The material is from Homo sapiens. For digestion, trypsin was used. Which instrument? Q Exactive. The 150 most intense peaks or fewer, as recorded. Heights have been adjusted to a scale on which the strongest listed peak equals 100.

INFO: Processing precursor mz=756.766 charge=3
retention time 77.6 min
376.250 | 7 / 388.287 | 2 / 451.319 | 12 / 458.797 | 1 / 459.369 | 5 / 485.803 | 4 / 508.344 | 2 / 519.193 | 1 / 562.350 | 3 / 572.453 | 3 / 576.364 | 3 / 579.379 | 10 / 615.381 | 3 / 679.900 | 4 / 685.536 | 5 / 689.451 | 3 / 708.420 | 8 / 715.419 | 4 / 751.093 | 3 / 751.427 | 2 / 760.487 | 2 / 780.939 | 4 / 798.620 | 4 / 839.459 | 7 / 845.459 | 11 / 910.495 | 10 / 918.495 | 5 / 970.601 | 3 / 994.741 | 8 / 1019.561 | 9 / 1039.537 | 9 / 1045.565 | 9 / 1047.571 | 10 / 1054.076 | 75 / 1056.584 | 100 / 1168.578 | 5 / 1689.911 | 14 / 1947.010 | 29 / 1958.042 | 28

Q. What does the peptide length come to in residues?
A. 15 residues long.

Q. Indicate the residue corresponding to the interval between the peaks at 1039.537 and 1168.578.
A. Gap: 129.041 | Match: glutamate (E) | Residue mass: 129.043

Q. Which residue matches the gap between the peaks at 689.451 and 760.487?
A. The spacing comes out at 71.036. That corresponds to alanine (A), residue mass 71.037.

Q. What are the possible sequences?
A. [TMTpro]-ALSLARALEEAMEQK[TMTpro] (99%)

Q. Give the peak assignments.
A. 451.319 = y(1), 579.379 = y(2), 708.420 = y(3), 839.459 = y(4), 910.495 = y(5), 1039.537 = y(6), 1168.578 = y(7), 376.250 = b(1), 576.364 = b(3), 689.451 = b(4), 760.487 = b(5), 458.797 = b(6)++, 615.381 = b(9)++, 679.900 = b(10)++, 715.419 = b(11)++, 780.939 = b(12)++, 1689.911 = b(13), 845.459 = b(13)++, 562.350 = y(2)-NH3, 970.601 = b(7)-NH3, 485.803 = b(7)-NH3++, 751.093 = precursor-NH3+++, 751.427 = precursor-NH3+++ isotope

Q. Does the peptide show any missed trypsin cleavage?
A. 1 in total, after R6.

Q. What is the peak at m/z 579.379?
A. At m/z 579.379: y(2), corresponding to the last 2 residues (QK), charge 1+.

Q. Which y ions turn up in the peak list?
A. y1, y2, y3, y4, y5, y6 and y7.